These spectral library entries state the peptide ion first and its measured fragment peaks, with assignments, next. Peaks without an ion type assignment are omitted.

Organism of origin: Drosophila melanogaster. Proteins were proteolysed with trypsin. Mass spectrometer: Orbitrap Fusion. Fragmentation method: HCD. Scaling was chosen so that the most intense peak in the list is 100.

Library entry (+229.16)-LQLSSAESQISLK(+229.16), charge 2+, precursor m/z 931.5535
230.170 ; intensité 100 [whole tag] | 315.259 ; intensité 14 [a1] | 343.254 ; intensité 20 [b1] | 376.276 ; intensité 71 [y1] | 471.313 ; intensité 15 [b2] | 489.360 ; intensité 37 [y2] | 576.392 ; intensité 13 [y3] | 584.398 ; intensité 12 [b3] | 958.544 ; intensité 9 [b7]
Assignment confidence: very strong

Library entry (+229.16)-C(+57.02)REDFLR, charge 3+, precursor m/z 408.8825
112.087 ; intensité 19 [imm(R-NH3)] | 120.081 ; intensité 38 [imm(F)] | 158.092 ; intensité 14 [y1-NH3] | 175.119 ; intensité 66 [y1] | 230.170 ; intensité 15 [whole tag] | 271.176 ; intensité 10 [y2-NH3] | 273.654 ; intensité 7 [b2^2+] | 288.202 ; intensité 20 [y2] | 362.205 ; intensité 10 [a1] | 390.200 ; intensité 15 [b1]
395.689 ; intensité 100 [b4^2+] | 435.271 ; intensité 39 [y3] | 469.221 ; intensité 7 [b5^2+] | 529.276 ; intensité 11 [b2-NH3] | 550.297 ; intensité 16 [y4] | 658.317 ; intensité 6 [b3-NH3] | 661.327 ; intensité 6 [y5-H2O] | 679.340 ; intensité 14 [y5] | 773.344 ; intensité 9 [b4-NH3] | 818.413 ; intensité 5 [y6-NH3]
Assignment confidence: very strong